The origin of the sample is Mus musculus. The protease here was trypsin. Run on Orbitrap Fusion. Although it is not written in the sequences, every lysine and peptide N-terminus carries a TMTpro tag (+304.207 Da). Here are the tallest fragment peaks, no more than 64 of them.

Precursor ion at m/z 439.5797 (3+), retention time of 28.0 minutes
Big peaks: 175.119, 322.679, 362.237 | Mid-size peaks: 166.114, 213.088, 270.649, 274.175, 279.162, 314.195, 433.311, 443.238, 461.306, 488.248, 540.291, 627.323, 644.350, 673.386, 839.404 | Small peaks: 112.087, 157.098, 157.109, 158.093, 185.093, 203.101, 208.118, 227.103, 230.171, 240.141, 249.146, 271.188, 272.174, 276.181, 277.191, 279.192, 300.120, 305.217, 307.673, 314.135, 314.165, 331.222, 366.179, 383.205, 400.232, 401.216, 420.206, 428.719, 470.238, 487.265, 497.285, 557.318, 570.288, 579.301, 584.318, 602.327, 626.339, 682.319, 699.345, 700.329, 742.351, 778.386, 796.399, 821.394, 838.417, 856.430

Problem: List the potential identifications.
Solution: GVPDSPERR, 99%

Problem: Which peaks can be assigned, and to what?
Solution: 322.679 -> y5^2+, 175.119 -> y1, 362.237 -> b1, 461.306 -> b2, 166.114 -> y2^2+, 627.323 -> y5-17, 433.311 -> a2, 270.649 -> y4-17^2+, 279.162 -> y4^2+, 540.291 -> y4-17, 644.350 -> y5, 839.404 -> y7-17, 443.238 -> y3-17, 673.386 -> b4, 213.088 -> internal PD, 314.195 -> y2-17, 470.238 -> internal SPER, 331.222 -> y2, 185.093 -> internal SP, 682.319 -> internal PDSPER, 856.430 -> y7, 428.719 -> y7^2+, 314.165 -> y5-17^2+, 157.098 -> internal SP-28, 742.351 -> y6-17, 112.087 -> imm(R-17), 300.120 -> internal PDS, 383.205 -> internal PER, 227.103 -> internal PE, 157.109 -> y1-18, 305.217 -> cleaved tag, 158.093 -> y1-17, 626.339 -> y5-18, 557.318 -> y4, 420.206 -> y7-17^2+, 314.135 -> internal SPE, 838.417 -> y7-18

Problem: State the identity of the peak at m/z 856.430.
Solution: m/z 856.430, ion y7, the last 7 residues (PDSPERR), charge 1+.